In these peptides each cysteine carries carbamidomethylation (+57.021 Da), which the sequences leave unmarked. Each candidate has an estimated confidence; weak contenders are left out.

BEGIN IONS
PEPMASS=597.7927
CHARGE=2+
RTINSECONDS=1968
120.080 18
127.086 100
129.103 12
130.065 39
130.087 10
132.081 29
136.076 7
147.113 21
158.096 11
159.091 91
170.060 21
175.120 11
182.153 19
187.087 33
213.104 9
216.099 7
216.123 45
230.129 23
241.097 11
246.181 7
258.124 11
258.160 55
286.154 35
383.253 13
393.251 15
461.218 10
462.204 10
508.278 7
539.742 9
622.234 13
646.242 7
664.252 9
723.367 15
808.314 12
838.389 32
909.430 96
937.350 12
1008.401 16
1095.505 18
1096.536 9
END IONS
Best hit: VWADNTDFVK
Estimated confidence: 99%
Modifications: none
Monoisotopic mass: 1193.5717 Da
Precursor error: -0.7 ppm
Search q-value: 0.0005
Taxon: Escherichia coli
Observed mass: 1193.571 Da
Residues whose order the peaks leave open: N5-T6
Fragment ions: 120.080 [immonium F], 129.103 [y1-H2O], 130.087 [y1-NH3], 147.113 [y1], 159.091 [immonium W], 216.099 [internal NT], 230.129 [internal WA-CO], 246.181 [y2], 258.124 [internal WA], 258.160 [a2], 286.154 [b2], 393.251 [y3], 508.278 [y4], 539.742 [y9-NH3²⁺], 723.367 [y6], 838.389 [y7], 909.430 [y8], 1095.505 [y9]

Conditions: Species listed for the study: Escherichia coli and Saccharomyces cerevisiae. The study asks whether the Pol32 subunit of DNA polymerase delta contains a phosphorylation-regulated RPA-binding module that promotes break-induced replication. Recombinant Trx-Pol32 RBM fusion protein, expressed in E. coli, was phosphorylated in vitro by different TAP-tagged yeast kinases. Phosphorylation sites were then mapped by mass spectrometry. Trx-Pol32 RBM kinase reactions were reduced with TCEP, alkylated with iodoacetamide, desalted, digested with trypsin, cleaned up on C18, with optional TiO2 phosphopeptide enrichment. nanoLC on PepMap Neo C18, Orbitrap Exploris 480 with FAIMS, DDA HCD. Sample conditions: material: recombinant Trx-Pol32 RBM (aa 248-264) fusion protein expressed in E. coli; treatment: in vitro kinase reaction with TAP-tagged Cdc7. Proteolysis: trypsin. These are HCD spectra acquired on Orbitrap Exploris 480.